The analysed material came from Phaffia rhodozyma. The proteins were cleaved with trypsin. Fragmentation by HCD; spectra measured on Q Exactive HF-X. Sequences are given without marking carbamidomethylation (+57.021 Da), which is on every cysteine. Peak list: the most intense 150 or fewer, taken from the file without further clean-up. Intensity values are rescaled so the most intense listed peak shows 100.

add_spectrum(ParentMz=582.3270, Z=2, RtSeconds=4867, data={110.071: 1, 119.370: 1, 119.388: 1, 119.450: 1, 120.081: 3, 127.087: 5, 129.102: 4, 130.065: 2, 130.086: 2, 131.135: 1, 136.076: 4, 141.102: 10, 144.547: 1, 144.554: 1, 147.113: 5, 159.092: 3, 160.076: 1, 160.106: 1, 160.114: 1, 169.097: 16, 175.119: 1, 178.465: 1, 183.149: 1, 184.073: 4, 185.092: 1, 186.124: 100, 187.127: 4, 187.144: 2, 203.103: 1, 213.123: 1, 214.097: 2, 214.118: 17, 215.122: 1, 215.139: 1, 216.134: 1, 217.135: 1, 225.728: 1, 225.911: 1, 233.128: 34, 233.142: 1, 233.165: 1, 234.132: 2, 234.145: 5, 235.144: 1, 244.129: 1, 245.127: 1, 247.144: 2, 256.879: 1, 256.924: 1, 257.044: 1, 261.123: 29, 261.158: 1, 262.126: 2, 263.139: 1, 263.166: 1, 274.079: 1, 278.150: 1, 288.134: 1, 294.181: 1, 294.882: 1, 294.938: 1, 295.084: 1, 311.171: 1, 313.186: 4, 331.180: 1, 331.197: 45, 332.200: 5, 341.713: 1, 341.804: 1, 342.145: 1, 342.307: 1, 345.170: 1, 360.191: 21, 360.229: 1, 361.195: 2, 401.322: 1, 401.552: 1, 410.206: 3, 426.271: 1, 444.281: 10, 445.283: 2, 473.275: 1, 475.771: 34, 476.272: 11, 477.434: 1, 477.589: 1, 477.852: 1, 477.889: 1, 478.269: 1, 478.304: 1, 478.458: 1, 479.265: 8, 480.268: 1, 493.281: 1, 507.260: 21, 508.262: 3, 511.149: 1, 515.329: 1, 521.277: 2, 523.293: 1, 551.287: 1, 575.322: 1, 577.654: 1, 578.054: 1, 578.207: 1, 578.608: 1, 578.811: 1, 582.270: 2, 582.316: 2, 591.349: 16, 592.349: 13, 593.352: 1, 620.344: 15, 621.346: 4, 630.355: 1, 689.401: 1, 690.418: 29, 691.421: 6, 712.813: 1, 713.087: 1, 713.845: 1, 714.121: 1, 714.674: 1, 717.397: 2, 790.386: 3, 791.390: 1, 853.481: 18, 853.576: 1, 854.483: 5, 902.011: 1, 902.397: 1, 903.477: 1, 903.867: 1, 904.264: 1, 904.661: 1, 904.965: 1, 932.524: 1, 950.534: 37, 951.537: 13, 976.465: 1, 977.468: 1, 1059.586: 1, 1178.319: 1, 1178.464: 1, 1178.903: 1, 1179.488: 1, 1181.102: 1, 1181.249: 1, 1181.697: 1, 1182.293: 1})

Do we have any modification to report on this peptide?
None.

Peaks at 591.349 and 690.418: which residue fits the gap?
Difference 99.069, in line with valine (V) (residue mass 99.068).

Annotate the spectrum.
120.081 imm. F; 129.102 y1-H2O+; 130.086 y1-NH3+; 136.076 imm. Y; 147.113 y1+; 185.092 int(PS); 186.124 a2+; 187.127 a2+ isotope; 214.118 b2+; 215.122 b2+ isotope; 216.134 y2-H2O+; 233.128 int(PY-CO); 233.165 int(FL-CO); 234.132 int(PY-CO) isotope; 234.145 y2+; 235.144 int(YV-CO); 247.144 int(VF); 261.123 int(PY); 261.158 int(FL); 262.126 int(PY) isotope; 263.139 int(YV); 311.171 b3+; 313.186 y3-H2O+; 331.197 y3+; 332.200 y3+ isotope; 360.191 int(VPY); 360.229 int(VFL); 361.195 int(VPY) isotope; 410.206 int(YVF); 426.271 y4-H2O+; 444.281 y4+; 445.283 y4+ isotope; 475.771 y8++; 476.272 y8++ isotope; 507.260 int(PYVF); 508.262 int(PYVF) isotope; 523.293 int(YVFL); 591.349 y5+; 620.344 int(PYVFL); 621.346 int(PYVFL) isotope; 690.418 y6+; 691.421 y6+ isotope; 717.397 int(PYVFLP); 853.481 y7+; 854.483 y7+ isotope; 932.524 y8-H2O+; 950.534 y8+; 951.537 y8+ isotope

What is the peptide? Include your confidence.
NVPYVFLPSK
Probability correct: 0.99
Further peaks fit a co-eluting peptide: WWCDVQLR (2+), giving 175.119 y1+; 515.329 y4+; 630.355 y5+; 790.386 y6+; 976.465 y7+